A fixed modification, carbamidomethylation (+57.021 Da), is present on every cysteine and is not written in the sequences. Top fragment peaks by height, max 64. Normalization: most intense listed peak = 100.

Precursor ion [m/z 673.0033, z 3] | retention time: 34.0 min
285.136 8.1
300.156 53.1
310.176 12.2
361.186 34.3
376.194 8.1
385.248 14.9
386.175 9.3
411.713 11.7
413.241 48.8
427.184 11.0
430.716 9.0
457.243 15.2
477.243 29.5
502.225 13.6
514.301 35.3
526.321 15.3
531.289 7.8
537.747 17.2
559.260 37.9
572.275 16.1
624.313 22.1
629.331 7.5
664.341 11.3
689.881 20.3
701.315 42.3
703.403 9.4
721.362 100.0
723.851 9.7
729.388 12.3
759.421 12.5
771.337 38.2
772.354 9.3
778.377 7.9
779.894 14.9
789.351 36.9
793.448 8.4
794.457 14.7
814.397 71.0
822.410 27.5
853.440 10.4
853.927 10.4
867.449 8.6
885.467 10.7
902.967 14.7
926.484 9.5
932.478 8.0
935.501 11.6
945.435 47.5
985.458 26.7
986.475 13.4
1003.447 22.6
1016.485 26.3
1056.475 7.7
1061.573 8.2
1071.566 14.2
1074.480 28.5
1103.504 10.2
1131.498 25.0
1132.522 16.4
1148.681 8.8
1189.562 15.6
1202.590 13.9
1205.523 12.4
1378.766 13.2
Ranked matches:
1. ITDSLAAGVGFYTPFGASSR: likely, 65%
2. LTDSLAAGVGFYTPFGASSR: unlikely, 25%
The sequence fits with Ile and with Leu.
Identified fragments for the first candidate: y5 477.243; y6 624.313; y7 721.362; y7++ 361.186; y8 822.410; y8++ 411.713; y9 985.458; y10 1132.522; y11 1189.562; b8 729.388; b10 885.467; b10-H2O 867.449
Probably mixed in: EQRYPDVDAMLEDFYK, 3+, precursor 673.64. Ions: y2 310.176; y3 457.243; y4 572.275; y5 701.315; b6 789.351; y6 814.397; y7 945.435; b8 1003.447; b9 1074.480; y9 1131.498; b10 1205.523

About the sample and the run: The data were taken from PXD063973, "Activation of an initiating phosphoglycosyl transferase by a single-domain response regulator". Sample: Myxococcus xanthus DK 1622. Sample details: strain: DK1622 background; material: cells. Digestion enzyme: trypsin. The fragmentation method was HCD, and the measurements were made on Orbitrap Exploris 480.